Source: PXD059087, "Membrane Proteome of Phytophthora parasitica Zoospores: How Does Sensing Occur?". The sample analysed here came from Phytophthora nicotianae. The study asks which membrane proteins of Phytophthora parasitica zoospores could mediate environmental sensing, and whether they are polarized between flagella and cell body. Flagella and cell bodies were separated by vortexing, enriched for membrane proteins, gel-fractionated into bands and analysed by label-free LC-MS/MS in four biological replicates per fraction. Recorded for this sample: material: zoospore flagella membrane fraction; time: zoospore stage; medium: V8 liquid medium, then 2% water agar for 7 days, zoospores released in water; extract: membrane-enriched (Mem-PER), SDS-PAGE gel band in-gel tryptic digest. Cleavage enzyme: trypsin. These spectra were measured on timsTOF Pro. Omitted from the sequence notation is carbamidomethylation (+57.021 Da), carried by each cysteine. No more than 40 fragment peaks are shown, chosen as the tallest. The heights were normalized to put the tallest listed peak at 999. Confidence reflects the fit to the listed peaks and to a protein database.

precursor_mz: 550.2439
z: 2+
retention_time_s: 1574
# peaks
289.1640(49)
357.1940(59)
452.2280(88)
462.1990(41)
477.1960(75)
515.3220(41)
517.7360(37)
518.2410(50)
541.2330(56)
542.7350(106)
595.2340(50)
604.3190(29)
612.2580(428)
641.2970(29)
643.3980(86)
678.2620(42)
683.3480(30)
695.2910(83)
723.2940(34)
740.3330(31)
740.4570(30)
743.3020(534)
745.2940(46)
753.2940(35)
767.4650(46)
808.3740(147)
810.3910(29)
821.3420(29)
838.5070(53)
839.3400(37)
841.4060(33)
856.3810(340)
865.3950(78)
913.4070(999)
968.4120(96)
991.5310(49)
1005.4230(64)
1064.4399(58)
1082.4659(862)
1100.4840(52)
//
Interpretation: WGLMCYNR
Confidence: confident, 99%
Calculated mass: 1098.4739 Da; Error: -0.6 ppm; Intensity explained: 50%; Cleavages seen: 6 of 7; Observed mass: 1098.473 Da; Order not shown by the fragments: N7-R8
Interpreted peaks:
- y2+, 289.1640
- b3+, 357.1940
- y3+, 452.2280
- y4-NH3+, 595.2340
- y4+, 612.2580
- y5+, 743.3020
- y6+, 856.3810
- y7+, 913.4070